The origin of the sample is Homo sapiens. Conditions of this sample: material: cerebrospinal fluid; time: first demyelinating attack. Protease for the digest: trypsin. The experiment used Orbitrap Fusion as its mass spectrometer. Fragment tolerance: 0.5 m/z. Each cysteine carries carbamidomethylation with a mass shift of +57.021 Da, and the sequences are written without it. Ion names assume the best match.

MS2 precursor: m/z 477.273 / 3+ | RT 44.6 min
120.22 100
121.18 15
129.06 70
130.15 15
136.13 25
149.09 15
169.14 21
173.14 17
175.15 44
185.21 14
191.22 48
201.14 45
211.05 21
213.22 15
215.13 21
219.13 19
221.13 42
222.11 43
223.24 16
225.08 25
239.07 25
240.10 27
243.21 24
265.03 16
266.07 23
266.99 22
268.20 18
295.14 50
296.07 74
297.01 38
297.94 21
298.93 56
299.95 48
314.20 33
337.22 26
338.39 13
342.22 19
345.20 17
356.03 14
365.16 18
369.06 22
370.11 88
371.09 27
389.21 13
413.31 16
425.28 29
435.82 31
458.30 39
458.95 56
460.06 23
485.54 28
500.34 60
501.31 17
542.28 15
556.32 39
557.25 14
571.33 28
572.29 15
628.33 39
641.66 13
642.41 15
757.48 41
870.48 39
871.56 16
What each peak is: 120.22: immonium F | 175.15: y1 | 191.22: a2 | 201.14: b2-H2O | 219.13: b2 | 337.22: b6^2 | 435.82: y7^2 | 485.54: y8^2 | 500.34: y4 | 501.31: y4 M+1 | 542.28: b5-H2O or y9^2 | 571.33: b10^2 | 628.33: y5 or b11^2 | 757.48: y6 | 870.48: y7 | 871.56: y7 M+1
Call: FAELVLEKPLDR (99%)
Modified residues: none; Cleavages seen: 7 of 11; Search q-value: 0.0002; Protein's organism: Homo sapiens